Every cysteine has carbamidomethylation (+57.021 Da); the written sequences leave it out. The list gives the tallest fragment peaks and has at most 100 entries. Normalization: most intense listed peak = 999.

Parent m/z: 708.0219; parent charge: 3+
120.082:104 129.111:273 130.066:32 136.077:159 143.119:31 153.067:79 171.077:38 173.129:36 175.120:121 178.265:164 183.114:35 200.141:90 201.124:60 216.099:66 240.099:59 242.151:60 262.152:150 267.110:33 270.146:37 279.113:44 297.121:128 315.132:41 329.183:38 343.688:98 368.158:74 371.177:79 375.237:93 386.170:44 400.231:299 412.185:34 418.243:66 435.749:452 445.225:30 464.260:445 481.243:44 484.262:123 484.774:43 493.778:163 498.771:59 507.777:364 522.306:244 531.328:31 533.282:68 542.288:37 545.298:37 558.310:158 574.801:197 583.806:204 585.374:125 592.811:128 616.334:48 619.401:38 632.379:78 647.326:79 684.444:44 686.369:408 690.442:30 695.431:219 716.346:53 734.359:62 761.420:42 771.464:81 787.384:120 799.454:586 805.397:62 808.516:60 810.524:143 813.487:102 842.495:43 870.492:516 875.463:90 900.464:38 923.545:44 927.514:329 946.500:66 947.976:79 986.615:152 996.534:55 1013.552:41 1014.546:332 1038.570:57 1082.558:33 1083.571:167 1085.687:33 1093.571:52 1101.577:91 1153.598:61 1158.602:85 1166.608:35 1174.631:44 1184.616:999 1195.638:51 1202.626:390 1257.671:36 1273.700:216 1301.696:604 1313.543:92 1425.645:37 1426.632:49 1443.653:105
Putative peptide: AAQDTLAEASAFANETIAATR (prob. 0.90)
Mods: none
Monoisotopic mass: 2121.0338 Da
Explained intensity: 8%
Bonds covered: 9 of 20
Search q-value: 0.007
Taxon: Rhizobium etli
Observed mass: 2121.044 Da
Order not fixed by the main ion series: A1-D4, T5-A11, A18-T20
Annotation: 120.082 [Imm-F] | 175.120 [y1] | 368.158 [b4-H2O] | 386.170 [b4] | 400.231 [y4-H2O] | 418.243 [y4] | 531.328 [y5] | 632.379 [y6] | 761.420 [y7] | 875.463 [y8] | 946.500 [y9] | 1093.571 [y10]

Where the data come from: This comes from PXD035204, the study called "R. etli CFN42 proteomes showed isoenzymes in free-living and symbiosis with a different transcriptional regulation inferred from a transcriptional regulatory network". Source species: Rhizobium etli CFN 42. Recorded for this sample: strain: CFN42; material: bacteroids from root nodules; setting: symbiosis with Phaseolus vulgaris; time: 18 days post-inoculation. Digestion of the proteins employed trypsin. Which instrument and fragmentation? LTQ and HCD.